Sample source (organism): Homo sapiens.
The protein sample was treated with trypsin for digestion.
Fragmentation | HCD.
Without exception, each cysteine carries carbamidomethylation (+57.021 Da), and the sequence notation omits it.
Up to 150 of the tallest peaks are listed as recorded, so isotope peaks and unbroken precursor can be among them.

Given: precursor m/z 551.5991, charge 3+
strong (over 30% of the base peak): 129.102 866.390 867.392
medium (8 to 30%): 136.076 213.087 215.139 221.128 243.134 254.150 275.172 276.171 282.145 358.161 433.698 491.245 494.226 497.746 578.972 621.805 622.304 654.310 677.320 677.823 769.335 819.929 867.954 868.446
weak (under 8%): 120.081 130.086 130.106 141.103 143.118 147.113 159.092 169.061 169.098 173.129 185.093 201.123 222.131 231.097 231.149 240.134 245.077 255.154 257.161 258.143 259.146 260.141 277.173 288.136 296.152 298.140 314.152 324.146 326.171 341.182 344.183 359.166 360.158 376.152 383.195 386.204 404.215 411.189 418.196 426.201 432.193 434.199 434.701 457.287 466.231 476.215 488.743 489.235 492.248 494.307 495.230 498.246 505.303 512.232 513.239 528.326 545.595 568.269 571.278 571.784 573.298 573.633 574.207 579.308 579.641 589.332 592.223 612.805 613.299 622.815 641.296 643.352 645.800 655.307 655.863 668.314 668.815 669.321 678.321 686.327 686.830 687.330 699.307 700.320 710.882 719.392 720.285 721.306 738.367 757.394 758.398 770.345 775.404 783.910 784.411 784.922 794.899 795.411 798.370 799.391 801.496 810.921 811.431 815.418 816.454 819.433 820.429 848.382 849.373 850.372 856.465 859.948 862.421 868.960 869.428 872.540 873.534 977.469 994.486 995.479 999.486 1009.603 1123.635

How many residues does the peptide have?
Its length is 14 residues.

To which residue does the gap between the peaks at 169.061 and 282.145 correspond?
Between the peaks lies a gap of 113.084, matching leucine or isoleucine (L/I), for which the residue mass is 113.084.

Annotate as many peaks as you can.
| m/z | ion |
|---|---|
| 147.113 | y1 +K |
| 275.172 | y2 +Q |
| 404.215 | y3 +E |
| 491.245 | y4 +S |
| 654.310 | y5 +Y |
| 769.335 | y6 +D |
| 866.390 | y7 +P |
| 433.698 | y7^2 |
| 994.486 | y8 +K |
| 497.746 | y8^2 |
| 571.278 | y9^2 +F |
| 621.805 | y10^2 +T |
| 686.327 | y11^2 +E |
| 169.061 | b2 +[-17.0265]-QG |
| 282.145 | b3 +L |
| 411.189 | b4 +E |
| 512.232 | b5 +T |
| 999.486 | b9 |
| 129.102 | y1-H2O |
| 130.086 | y1-NH3 |
| 257.161 | y2-H2O |
| 258.143 | y2-NH3 |
| 386.204 | y3-H2O |
| 848.382 | y7-H2O |
| 488.743 | y8-H2O^2 |
| 489.235 | y8-NH3^2 |
| 612.805 | y10-H2O^2 |
| 677.320 | y11-H2O^2 |
| 494.226 | b5-H2O |
| 641.296 | b6-H2O |
| 254.150 | a3 |
| 383.195 | a4 |
| 545.595 | parent-H2O^3 |
| 185.093 | int PD-CO |
| 213.087 | int PD |
| 215.139 | int LE-CO |
| 231.097 | int ET |
| 243.134 | int LE |
| 276.171 | int FK |
| 326.171 | int LET-H2O |
| 341.182 | int KPD |
| 344.183 | int LET |
| 376.152 | int PDY |
| 592.223 | int PDYSE |
| 720.285 | int PDYSEQ |
| 120.081 | imm F |
| 136.076 | imm Y |
| 130.106 | y1-H2O 13C |
| 255.154 | a3 13C |
| 259.146 | y2-NH3 13C |
| 277.173 | int FK 13C |
| 434.199 | y7^2 13C |
| 434.701 | y7^2 13C2 |
| 492.248 | y4 13C |
| 495.230 | b5-H2O 13C |
| 498.246 | y8^2 13C |
| 513.239 | b5 13C |
| 571.784 | y9^2 13C |
| 622.304 | y10^2 13C |
| 677.823 | y11-H2O^2 13C |
| 678.321 | y11-H2O^2 13C2 |
| 686.830 | y11^2 13C |
| 687.330 | y11^2 13C2 |
| 770.345 | y6 13C |
| 867.392 | y7 13C |

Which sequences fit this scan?
1) [-17.0265]-QGLETFKPDYSEQK [very high]

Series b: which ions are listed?
b2, b3, b4, b5 and b9.